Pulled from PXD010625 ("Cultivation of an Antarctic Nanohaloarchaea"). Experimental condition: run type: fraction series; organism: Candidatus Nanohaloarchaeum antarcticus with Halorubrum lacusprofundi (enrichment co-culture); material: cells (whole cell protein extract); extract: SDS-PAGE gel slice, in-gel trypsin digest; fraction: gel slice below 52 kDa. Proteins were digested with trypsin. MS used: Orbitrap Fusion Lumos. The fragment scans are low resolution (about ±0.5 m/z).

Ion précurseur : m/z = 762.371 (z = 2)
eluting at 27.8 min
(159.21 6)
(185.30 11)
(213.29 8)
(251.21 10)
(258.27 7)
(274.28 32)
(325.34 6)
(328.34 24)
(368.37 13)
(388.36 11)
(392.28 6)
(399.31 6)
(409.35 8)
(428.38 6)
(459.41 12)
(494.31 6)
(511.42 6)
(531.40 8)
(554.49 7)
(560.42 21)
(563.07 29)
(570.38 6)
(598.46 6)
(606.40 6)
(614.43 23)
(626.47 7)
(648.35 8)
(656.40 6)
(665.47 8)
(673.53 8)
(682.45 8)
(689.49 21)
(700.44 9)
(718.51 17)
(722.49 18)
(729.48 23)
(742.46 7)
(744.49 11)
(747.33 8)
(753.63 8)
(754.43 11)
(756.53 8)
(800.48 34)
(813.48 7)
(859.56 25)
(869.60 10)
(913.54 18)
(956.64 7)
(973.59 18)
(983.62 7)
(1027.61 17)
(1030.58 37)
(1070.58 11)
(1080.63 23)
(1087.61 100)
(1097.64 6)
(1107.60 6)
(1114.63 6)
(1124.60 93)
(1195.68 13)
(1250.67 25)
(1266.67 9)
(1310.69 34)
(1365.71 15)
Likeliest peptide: SADYGGNVAETALQK [0.99]
PTMs: none | Elemental formula: C64H102N18O25 | Matched intensity: 40% | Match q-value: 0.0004 | Precursor neutral mass: 1522.727 Da | Order not shown by the fragments: S1-A2, V8-A9, L13-K15
Peaks accounted for:
mz,ion
388.36,y(3)
459.41,y(4)
560.42,y(5)
689.49,y(6)
859.56,y(8)
973.59,y(9)
1030.58,y(10)
1087.61,y(11)
1250.67,y(12)
1365.71,y(13)
159.21,b(2)
274.28,b(3)
494.31,b(5)
258.27,y(2)-NH3
742.46,y(7)-H2O
956.64,y(9)-NH3
1070.58,y(11)-NH3
648.35,b(7)-NH3
747.33,b(8)-NH3
409.35,a(4)
753.63,prec-H2O^2